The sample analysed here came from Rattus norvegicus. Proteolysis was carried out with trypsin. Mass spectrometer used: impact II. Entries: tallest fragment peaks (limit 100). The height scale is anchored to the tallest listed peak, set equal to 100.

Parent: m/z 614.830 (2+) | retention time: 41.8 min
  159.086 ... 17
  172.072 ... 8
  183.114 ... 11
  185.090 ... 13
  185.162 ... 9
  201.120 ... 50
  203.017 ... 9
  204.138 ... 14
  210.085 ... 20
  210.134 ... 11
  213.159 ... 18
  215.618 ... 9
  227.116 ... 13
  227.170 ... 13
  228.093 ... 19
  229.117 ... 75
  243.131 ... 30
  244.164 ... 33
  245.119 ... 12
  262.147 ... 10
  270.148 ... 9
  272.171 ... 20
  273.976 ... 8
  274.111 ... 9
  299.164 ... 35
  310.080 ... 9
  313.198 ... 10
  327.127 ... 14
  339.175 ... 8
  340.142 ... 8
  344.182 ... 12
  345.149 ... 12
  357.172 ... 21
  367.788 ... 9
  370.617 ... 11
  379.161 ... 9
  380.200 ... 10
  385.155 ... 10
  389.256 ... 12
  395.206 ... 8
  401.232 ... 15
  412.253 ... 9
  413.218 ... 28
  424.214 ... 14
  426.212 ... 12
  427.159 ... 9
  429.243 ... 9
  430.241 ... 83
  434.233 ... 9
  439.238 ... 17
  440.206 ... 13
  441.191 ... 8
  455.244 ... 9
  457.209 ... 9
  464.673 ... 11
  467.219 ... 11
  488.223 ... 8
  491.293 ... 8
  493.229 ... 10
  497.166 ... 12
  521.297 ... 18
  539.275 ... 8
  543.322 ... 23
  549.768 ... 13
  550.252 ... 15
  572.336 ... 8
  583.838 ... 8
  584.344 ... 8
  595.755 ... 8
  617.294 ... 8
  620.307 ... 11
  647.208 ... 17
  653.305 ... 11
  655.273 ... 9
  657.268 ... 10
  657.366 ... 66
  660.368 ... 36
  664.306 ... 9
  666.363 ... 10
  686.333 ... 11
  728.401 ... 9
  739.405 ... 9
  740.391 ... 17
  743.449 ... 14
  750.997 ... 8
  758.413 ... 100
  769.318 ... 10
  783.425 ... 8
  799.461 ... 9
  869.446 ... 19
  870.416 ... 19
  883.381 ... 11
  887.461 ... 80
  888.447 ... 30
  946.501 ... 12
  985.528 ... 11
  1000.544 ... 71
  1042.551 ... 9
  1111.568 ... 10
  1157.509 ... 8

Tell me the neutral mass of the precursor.
By the relation M = (m/z − 1.00728) × 2, M is 1227.645 Da.

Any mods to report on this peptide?
None to report.

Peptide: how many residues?
Residues: 11.

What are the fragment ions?
201.120 → a2
229.117 → b2
262.147 → y2
272.171 → y5(2+)
344.182 → LET internal
413.218 → y4-17
430.241 → y4
543.322 → y5
657.366 → y6
686.333 → b6
740.391 → y7-18
758.413 → y7
869.446 → y8-18
870.416 → y8-17
887.461 → y8
1000.544 → y9
1111.568 → y10-18

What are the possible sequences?
- VELETNLPASR (confidence 0.99)